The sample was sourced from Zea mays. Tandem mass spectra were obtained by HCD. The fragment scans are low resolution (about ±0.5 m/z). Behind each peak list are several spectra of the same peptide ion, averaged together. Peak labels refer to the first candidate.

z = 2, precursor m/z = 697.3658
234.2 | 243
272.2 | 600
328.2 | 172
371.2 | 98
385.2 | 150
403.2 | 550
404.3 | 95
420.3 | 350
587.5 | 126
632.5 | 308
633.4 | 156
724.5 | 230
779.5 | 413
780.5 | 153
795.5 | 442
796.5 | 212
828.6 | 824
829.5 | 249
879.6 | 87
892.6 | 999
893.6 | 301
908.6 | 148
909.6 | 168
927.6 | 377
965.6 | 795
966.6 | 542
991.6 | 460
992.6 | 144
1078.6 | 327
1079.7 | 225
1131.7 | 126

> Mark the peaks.
234.2: y2 +SK, 420.3: y4 +DA, 632.5: y6 +VL, 779.5: y7 +M(ox), 892.6: y8 +L, 991.6: y9 +V, 403.2: b4, 272.2: b3-H2O, 385.2: b4-H2O, 404.3: b4 isotope, 633.4: y6 isotope, 780.5: y7 isotope, 893.6: y8 isotope, 992.6: y9 isotope

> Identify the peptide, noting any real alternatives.
SSDLVLM(ox)VLDASK
Est. probability: 99%

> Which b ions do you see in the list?
b4.

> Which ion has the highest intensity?
mz=892.6; ion=y8; description=the last 8 residues (LMVLDASK), charge 1+